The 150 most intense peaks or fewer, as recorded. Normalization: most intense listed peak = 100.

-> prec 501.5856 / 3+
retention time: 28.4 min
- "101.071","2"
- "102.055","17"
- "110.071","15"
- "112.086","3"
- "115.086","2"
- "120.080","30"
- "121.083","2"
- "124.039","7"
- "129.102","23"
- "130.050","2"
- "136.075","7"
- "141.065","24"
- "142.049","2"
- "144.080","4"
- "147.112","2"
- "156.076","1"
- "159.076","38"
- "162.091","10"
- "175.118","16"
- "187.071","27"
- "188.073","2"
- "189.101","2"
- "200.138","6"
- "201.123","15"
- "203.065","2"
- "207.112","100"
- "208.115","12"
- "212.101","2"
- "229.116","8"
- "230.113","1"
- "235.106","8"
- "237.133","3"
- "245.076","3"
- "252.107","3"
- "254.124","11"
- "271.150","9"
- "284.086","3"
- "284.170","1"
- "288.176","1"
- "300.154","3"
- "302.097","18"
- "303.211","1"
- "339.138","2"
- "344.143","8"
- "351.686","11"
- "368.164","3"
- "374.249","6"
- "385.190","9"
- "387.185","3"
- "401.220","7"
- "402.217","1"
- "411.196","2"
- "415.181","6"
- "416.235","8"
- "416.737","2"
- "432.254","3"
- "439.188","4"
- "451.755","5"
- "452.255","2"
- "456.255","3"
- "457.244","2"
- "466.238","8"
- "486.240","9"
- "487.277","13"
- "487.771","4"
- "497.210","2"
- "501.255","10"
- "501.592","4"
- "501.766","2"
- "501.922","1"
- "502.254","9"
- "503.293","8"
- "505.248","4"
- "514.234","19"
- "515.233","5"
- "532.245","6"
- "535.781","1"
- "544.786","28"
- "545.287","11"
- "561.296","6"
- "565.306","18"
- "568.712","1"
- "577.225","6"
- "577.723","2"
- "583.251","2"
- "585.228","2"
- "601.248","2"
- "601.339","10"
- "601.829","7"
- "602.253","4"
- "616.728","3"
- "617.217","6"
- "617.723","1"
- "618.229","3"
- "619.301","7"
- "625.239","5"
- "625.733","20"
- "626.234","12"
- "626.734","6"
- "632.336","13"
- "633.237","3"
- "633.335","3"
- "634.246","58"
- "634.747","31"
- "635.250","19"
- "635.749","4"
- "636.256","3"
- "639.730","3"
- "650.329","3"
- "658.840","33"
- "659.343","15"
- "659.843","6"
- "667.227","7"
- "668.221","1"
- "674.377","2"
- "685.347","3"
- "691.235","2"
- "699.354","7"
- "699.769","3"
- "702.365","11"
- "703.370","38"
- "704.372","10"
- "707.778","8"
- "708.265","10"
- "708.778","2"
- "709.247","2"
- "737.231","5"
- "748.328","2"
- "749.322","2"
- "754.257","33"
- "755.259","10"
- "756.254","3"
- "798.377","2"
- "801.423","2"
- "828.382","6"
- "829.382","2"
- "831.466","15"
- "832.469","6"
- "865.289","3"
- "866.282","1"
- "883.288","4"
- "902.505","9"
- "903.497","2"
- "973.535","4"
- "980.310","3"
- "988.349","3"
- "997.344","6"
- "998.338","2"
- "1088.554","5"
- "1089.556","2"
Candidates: {"GEDLDAAKAEEAKR": "confident, 99%"}
Explained intensity: 32%
Cleavages seen: 12 of 13
Neutral mass: 1501.735 Da
Fragment ions: 175.12 is y1; 303.21 is y2; 374.25 is y3; 503.29 is y4; 632.34 is y5; 703.37 is y6; 831.47 is y7; 416.24 is y7^2; 902.51 is y8; 451.76 is y8^2; 973.54 is y9; 487.28 is y9^2; 1088.55 is y10; 544.79 is y10^2; 401.22 is y11^3; 658.84 is y12^2; 187.07 is b2; 302.10 is b3; 415.18 is b4; 601.25 is b6; 535.78 is y10-H2O^2; 650.33 is y12-NH3^2; 284.09 is b3-H2O; 159.08 is a2; 387.19 is a4; 300.15 is internal-LDA; 344.14 is internal-DLD; 102.06 is immonium E; 112.09 is immonium R-NH3; 188.07 is b2 isotope; 416.74 is y7^2 isotope; 452.26 is y8^2 isotope; 545.29 is y10^2 isotope; 633.34 is y5 isotope; 659.34 is y12^2 isotope; 659.84 is y12^2 2nd isotope; 704.37 is y6 isotope; 832.47 is y7 isotope; 1089.56 is y10 isotope

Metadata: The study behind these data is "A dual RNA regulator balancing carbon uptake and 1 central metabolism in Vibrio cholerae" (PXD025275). The sample analysed here came from Vibrio cholerae O1 biovar El Tor str. N16961. Experimental condition: material: cell lysate immunoprecipitate; genotype: wild type with SPA-tagged vcdP over-expression plasmid; treatment: anti-FLAG pull-down; medium: LB; time: mid-log phase. The protein sample was treated with trypsin for digestion. Fragmentation by HCD; spectra measured on Q Exactive Plus.